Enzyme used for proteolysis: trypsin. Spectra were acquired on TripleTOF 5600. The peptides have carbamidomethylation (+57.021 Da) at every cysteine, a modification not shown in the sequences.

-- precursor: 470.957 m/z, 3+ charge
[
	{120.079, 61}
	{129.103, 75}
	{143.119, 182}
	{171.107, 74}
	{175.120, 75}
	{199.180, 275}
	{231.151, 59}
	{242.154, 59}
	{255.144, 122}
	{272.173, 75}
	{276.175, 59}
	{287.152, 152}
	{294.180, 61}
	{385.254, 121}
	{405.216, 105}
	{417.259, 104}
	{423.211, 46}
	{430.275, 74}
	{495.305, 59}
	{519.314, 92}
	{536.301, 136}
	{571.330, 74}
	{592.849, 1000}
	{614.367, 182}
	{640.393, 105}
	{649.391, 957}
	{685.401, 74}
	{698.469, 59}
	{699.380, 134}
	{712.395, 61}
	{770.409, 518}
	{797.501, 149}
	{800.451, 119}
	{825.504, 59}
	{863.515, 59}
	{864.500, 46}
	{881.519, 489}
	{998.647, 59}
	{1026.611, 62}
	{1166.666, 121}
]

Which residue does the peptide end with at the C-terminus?
Arginine [R].

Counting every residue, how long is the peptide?
12 residues.

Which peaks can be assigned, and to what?
175.120: y1+ +R; 272.173: y2+ +P; 385.254: y3+ +L; 614.367: y5+ +TQ; 685.401: y6+ +A; 881.519: y8+ +PV; 519.314: y9++ +R; 592.849: y10++ +F; 649.391: y11++ +L; 797.501: b7+; 1026.611: b9+ +TQ; 255.144: y2-NH3+; 495.305: y4-H2O+; 863.515: y8-H2O+; 864.500: y8-NH3+; 1166.666: y10-H2O+; 640.393: y11-H2O++; 199.180: a2+; 417.259: int. LFR; 120.079: Imm-F

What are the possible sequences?
ILFRPVATQLPR
ID confidence: 99%
Could also be: none

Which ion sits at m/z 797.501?
m/z 797.501 = b7+; the first 7 residues (ILFRPVA), charge 1+.

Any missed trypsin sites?
Zero.

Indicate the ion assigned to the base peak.
The ion y10++ gives the peak at m/z 592.849; it corresponds to the last 10 residues (FRPVATQLPR), charge 2+.